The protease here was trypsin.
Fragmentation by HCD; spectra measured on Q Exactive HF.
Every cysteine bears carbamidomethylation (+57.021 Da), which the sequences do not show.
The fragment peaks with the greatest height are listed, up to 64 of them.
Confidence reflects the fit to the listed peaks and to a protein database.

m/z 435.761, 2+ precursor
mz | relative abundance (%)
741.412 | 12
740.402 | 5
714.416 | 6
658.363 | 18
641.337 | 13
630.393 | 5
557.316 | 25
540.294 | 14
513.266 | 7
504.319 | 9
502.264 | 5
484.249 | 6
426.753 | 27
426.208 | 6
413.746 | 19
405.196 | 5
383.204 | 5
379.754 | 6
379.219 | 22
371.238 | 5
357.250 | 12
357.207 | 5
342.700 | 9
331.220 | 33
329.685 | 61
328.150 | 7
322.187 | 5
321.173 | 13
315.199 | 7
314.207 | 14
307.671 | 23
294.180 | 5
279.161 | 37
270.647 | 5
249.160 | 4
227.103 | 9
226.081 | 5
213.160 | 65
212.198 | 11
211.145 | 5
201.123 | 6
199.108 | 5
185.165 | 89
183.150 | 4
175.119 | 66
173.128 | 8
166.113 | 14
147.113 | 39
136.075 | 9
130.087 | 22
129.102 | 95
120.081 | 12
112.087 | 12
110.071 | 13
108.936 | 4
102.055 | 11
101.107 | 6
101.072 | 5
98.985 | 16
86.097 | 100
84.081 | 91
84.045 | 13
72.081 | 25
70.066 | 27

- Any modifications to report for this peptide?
  The answer is no.

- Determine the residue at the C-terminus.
  Arginine (R).

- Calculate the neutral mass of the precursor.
  Evaluating 2 × (m/z − 1.00728) gives 869.507 Da.

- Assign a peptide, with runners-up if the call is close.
  IVTPERR
Confidence: 0.99
Could also be: none

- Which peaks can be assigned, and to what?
  86.097 (immonium L/I) | 185.165 (a2+) | 175.119 (y1+) | 213.160 (b2+) | 329.685 (y5++) | 279.161 (y4++) | 331.220 (y2+) | 70.066 (immonium P) | 426.753 (prec-H2O++) | 557.316 (y4+) | 72.081 (immonium V) | 379.219 (y6++) | 658.363 (y5+) | 314.207 (b3+) | 321.173 (y5-NH3++) | 641.337 (y5-NH3+) | 84.045 (immonium E-H2O) | 112.087 (immonium R-NH3) | 102.055 (immonium E) | 227.103 (int. PE) | 173.128 (int. VT-CO) | 328.150 (int. TPE) | 484.249 (int. TPER) | 201.123 (int. VT) | 270.647 (y4-NH3++) | 740.402 (y6-NH3+) | 383.204 (int. PER) | 199.108 (int. TP)

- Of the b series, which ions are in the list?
  b2 and b3.

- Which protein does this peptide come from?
  Caveolae-associated protein 4 (Cavin4, A2AMM0), residues 224 to 230.